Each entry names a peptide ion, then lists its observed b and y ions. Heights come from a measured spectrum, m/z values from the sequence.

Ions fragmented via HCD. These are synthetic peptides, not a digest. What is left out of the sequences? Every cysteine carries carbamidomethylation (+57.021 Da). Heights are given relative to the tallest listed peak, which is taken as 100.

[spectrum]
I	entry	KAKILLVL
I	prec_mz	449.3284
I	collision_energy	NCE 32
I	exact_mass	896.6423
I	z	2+
|Ion m/z|rel_int|label|
|-----|-----|-----|
|667.487|100|b6+|
|554.402|45|b5+|
|231.170|44|y2+|
|132.102|42|y1+|
|766.555|34|b7+|
|441.318|21|b4+|
|334.247|15|b6++|
|328.234|12|b3+|
|200.139|7|b2+|
|383.781|7|b7++|
|277.705|3|b5++|
|698.517|2|y6+|
|769.555|2|y7+|

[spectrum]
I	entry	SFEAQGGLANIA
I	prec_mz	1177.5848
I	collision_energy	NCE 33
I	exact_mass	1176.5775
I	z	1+
|Ion m/z|rel_int|label|
|-----|-----|-----|
|364.150|100|b3+|
|435.187|95|b4+|
|235.108|84|b2+|
|790.373|67|b8+|
|1088.537|60|b11+|
|861.410|58|b9+|
|677.289|54|b7+|
|563.246|36|b5+|
|620.267|32|b6+|
|975.453|30|b10+|

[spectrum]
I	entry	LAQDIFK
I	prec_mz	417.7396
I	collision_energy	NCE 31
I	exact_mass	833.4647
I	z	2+
|Ion m/z|rel_int|label|
|-----|-----|-----|
|721.388|100|y6+|
|294.181|64|y2+|
|650.351|37|y5+|
|522.292|27|y4+|
|185.128|24|b2+|
|147.113|23|y1+|
|428.214|20|b4+|
|407.265|19|y3+|

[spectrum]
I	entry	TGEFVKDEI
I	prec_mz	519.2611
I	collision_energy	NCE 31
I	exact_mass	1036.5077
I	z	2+
|Ion m/z|rel_int|label|
|-----|-----|-----|
|159.076|100|b2+|
|504.266|73|y4+|
|288.119|70|b3+|
|750.403|70|y6+|
|603.335|49|y5+|
|132.102|43|y1+|
|906.420|40|b8+|
|936.467|32|y8+|
|879.446|26|y7+|
|435.187|25|b4+|
|777.378|10|b7+|
|453.714|8|b8++|
|534.256|7|b5+|
|375.705|6|y6++|

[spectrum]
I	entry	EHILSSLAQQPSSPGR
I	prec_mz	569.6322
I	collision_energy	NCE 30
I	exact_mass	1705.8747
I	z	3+
|Ion m/z|rel_int|label|
|-----|-----|-----|
|600.310|100|y6+|
|300.659|19|y6++|
|851.462|14|b8+|
|728.369|13|y7+|
|780.425|12|b7+|
|503.257|11|y5+|
|380.193|10|b3+|
|329.193|8|y3+|
|667.341|8|b6+|
|267.109|7|b2+|
|416.225|6|y4+|
|493.277|6|b4+|
|426.235|5|b8++|
|580.309|4|b5+|
|979.521|4|b9+|
|390.716|3|b7++|
|856.427|3|y8+|
|175.119|2|y1+|
|738.378|2|b14++|
|1107.579|2|b10+|
|554.293|1|b10++|
|927.464|1|y9+|

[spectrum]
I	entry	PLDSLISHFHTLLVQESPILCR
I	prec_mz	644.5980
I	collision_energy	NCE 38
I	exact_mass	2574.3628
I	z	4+
|Ion m/z|rel_int|label|
|-----|-----|-----|
|658.370|100|y5+|
|624.822|37|b11++|
|448.234|36|y3+|
|745.403|34|y6+|
|681.364|32|b12++|
|737.906|26|b13++|
|672.358|25|b18+++|
|874.445|24|y7+|
|211.144|23|b2+|
|561.318|22|y4+|
|175.119|21|y1+|
|326.171|21|b3+|
|329.689|21|y5++|
|574.298|18|b10++|
|526.287|10|b5+|
|1002.504|10|y8+|
|413.203|9|b4+|
|335.150|8|y2+|
|787.440|6|b14++|
|416.884|4|b11+++|
|492.273|4|b13+++|
|639.371|4|b6+|
|863.462|4|b8+|
|1010.531|3|b9+|
|1147.589|3|b10+|
|1361.721|3|b12+|
|726.403|2|b7+|

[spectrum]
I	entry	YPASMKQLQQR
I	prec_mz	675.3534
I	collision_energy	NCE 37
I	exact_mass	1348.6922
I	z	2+
|Ion m/z|rel_int|label|
|-----|-----|-----|
|1089.583|100|y9+|
|593.822|93|y10++|
|672.379|85|y5+|
|1018.546|85|y8+|
|800.474|82|y6+|
|931.514|49|y7+|
|544.320|46|y4+|
|261.123|45|b2+|
|175.119|31|y1+|
|509.777|29|y8++|
|545.295|28|y9++|
|431.236|26|y3+|
|1186.636|24|y10+|
|303.178|15|y2+|
|332.160|15|b3+|
|400.741|13|y6++|
|419.193|10|b4+|
|466.261|7|y7++|
|678.328|4|b6+|
|1047.529|2|b9+|

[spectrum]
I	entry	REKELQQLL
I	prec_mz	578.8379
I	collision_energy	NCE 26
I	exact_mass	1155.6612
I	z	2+
|Ion m/z|rel_int|label|
|-----|-----|-----|
|513.291|100|b8++|
|456.749|39|b7++|
|784.431|30|b6+|
|912.490|16|b7+|
|245.186|13|y2+|
|656.373|13|b5+|
|543.289|8|b4+|
|373.245|7|y3+|
|392.719|6|b6++|
|132.102|4|y1+|
|286.151|4|b2+|
|414.246|4|b3+|
|328.690|2|b5++|
|501.303|2|y4+|
|1025.574|2|b8+|

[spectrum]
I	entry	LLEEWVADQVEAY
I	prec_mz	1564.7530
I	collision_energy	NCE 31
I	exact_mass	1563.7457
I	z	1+
|Ion m/z|rel_int|label|
|-----|-----|-----|
|671.340|100|b5+|
|770.408|98|b6+|
|485.261|79|b4+|
|841.445|39|b7+|
|356.218|38|b3+|
|227.175|34|b2+|
|1084.531|33|b9+|
|956.472|27|b8+|
|1183.599|19|b10+|
|182.081|5|y1+|
|253.118|4|y2+|
|382.161|4|y3+|
|481.229|3|y4+|
|1312.642|3|b11+|